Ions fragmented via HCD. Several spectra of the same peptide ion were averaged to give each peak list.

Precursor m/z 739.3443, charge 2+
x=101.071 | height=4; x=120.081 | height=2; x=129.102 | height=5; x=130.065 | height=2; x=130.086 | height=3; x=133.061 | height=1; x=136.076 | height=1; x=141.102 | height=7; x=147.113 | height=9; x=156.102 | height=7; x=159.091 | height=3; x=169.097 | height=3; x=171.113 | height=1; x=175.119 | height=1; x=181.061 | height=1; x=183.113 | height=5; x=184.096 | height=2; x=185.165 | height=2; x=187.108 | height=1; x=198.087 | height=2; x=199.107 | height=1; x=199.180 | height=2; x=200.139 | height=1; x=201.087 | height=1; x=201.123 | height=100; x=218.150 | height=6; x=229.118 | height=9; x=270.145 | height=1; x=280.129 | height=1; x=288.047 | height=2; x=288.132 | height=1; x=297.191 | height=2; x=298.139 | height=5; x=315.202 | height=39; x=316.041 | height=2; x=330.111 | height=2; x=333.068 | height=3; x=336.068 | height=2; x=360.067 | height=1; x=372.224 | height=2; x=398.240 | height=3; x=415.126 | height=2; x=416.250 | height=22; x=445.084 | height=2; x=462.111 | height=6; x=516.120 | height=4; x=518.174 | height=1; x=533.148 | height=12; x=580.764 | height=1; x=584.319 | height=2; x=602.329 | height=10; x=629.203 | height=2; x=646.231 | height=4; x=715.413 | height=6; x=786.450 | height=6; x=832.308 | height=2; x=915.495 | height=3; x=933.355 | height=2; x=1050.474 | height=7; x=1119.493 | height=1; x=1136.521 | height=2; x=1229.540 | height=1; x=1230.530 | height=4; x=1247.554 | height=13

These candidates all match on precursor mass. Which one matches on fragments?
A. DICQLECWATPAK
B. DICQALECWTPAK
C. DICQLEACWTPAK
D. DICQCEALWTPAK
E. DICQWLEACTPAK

Choose D, DICQCEALWTPAK. Match counts for b and y ions: 5 for A, 6 for B, 6 for C, 9 for D and 5 for E.

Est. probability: 0.99
Assignments: Q immonium (101.071) | y1-H2O (129.102) | y1-NH3 (130.086) | int. PA-CO (141.102) | y1 (147.113) | W immonium (159.091) | int. PA (169.097) | int. TP-CO (171.113) | int. TP (199.107) | y2-H2O (200.139) | int. EA (201.087) | a2 (201.123) | y2 (218.150) | b2 (229.118) | int. TPA (270.145) | int. WT (288.132) | y3-H2O (297.191) | y3 (315.202) | y4-H2O (398.240) | y4 (416.250) | y5-H2O (584.319) | y5 (602.329) | y6 (715.413) | y7 (786.450) | y8 (915.495)